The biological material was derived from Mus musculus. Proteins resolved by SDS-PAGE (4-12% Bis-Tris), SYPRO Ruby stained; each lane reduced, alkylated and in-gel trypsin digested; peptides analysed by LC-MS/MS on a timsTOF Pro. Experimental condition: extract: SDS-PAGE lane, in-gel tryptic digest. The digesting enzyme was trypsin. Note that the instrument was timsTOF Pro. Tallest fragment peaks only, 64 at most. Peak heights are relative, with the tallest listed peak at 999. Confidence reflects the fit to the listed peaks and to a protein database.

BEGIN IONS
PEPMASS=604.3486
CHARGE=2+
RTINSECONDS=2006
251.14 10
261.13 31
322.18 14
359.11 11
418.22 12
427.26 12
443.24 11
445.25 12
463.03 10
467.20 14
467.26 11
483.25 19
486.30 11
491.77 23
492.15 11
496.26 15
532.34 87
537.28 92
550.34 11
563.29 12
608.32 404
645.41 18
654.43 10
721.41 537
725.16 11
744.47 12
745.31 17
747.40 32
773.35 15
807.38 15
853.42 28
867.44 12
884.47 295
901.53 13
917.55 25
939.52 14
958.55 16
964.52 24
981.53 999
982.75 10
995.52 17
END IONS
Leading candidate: IIPYIASQFR
Chance of being right: 99%
Modifications: none
Molecular formula: C58H90N14O14
Precursor mass error: +5.4 ppm
Matched intensity: 81%
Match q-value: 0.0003
From protein: Midasin (Mdn1, A2ANY6)
Protein positions: 5351-5360
Taxon: Mus musculus
Residues whose order the peaks leave open: S7-Q8, F9-R10
Assigned peaks: int. PY 261.13; y2 322.18; int. PYIA 445.25; y4 537.28; y5 608.32; y6 721.41; y7-NH3 867.44; y7 884.47; y8 981.53